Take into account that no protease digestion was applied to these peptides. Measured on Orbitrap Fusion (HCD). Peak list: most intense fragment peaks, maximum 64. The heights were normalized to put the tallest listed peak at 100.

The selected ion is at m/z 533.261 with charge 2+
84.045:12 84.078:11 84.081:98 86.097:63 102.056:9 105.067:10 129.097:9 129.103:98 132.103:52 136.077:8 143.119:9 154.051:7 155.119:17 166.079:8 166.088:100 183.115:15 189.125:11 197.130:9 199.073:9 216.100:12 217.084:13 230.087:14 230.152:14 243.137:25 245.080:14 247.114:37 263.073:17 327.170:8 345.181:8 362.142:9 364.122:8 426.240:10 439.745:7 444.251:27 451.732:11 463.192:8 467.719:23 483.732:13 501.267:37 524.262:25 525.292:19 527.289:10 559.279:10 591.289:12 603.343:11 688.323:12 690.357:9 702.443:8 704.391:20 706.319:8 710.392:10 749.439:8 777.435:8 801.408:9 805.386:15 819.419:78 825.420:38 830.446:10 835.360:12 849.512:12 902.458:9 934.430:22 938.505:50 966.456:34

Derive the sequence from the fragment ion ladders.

Precursor m/z 533.261 at 2+ works out to 1064.507 Da neutral mass.

y series, read from the C-terminus, beginning at water plus a proton (19.018):
y1 132.103: +113.085 = L/I
y 603.343: +471.240 = a gap of unknown composition
y 704.391: +101.048 = T
y 819.419: +115.028 = D
y 966.456: +147.037 = M(+15.99)
Taking the last y ion from MH+ leaves 99.06 = V

b series read N-terminus first; origin at a proton (1.007):
b2 247.114: +246.107 = a gap that may be M(+15.99) + V (this step gives no order)
b3 362.142: +115.028 = D
b4 463.192: +101.050 = T
b5 591.289: +128.097 = K
b6 690.357: +99.068 = V
b7 805.386: +115.029 = D
b8 934.430: +129.044 = E
MH+ less water exceeds the last b ion by 113.07, corresponding to L/I

Peptide: VM[Oxidation]DTKVDEL | calculated mass: 1064.506 Da. The ladders do not distinguish L from I.

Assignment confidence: 99%
Explained peaks: y1+ 132.103, y5+ 603.343, y6+ 704.391, y7+ 819.419, y8+ 966.456, y8++ 483.732, b2+ 247.114, b3+ 362.142, b4+ 463.192, b5+ 591.289, b6+ 690.357, b7+ 805.386, b8+ 934.430, b8++ 467.719, y2-H2O+ 243.137, y7-H2O+ 801.408, y8-CH4SO+ 902.458, y8-CH4SO++ 451.732, b2-CH4SO+ 183.115, b5-CH4SO+ 527.289, precursor-CH4SO++ 501.267, precursor-H2O++ 524.262, internal-DTK-H2O 327.170, internal-DTK 345.181, internal-M[Oxidation]DT 364.122, internal-DTKV 444.251, imm. E-H2O 84.045, imm. K-NH3 84.081, imm. L/I 86.097, imm. E 102.056